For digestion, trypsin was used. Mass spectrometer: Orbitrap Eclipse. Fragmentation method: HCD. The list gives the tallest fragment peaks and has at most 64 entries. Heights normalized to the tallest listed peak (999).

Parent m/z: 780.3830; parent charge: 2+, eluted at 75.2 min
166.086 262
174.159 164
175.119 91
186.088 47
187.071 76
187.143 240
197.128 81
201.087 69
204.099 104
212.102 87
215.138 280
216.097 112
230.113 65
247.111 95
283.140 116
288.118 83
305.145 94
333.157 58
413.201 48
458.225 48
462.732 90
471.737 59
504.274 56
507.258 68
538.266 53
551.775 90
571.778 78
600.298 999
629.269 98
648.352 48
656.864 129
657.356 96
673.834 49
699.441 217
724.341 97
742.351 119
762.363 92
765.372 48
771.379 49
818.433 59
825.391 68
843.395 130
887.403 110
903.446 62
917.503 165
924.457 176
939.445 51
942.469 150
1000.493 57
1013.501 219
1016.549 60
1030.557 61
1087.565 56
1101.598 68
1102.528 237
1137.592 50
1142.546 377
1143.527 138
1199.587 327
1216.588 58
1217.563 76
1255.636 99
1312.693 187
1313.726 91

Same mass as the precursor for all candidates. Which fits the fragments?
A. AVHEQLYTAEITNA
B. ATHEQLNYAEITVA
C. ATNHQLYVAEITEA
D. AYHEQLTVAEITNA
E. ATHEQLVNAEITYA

Candidate D, AYHEQLTVAEITNA. The counts of b and y ions that match are 9 for A, 0 for B, 0 for C, 13 for D and 0 for E.

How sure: 99%
Fragment matches: 186.088 [y2-H2O+], 187.071 [y2-NH3+], 187.143 [int LT-CO], 197.128 [int LT-H2O], 201.087 [int AE], 204.099 [y2+], 215.138 [int LT], 216.097 [int TN], 288.118 [y3-NH3+], 305.145 [y3+], 413.201 [b7-H2O++], 458.225 [int EITN], 462.732 [b8-H2O++], 471.737 [b8++], 507.258 [b9++], 571.778 [b10++], 600.298 [y6-H2O+], 629.269 [b5+], 724.341 [b6-H2O+], 742.351 [b6+], 771.379 [prec-H2O++], 818.433 [y8+], 825.391 [b7-H2O+], 843.395 [b7+], 924.457 [b8-H2O+], 942.469 [b8+], 1013.501 [b9+], 1142.546 [b10+], 1255.636 [b11+]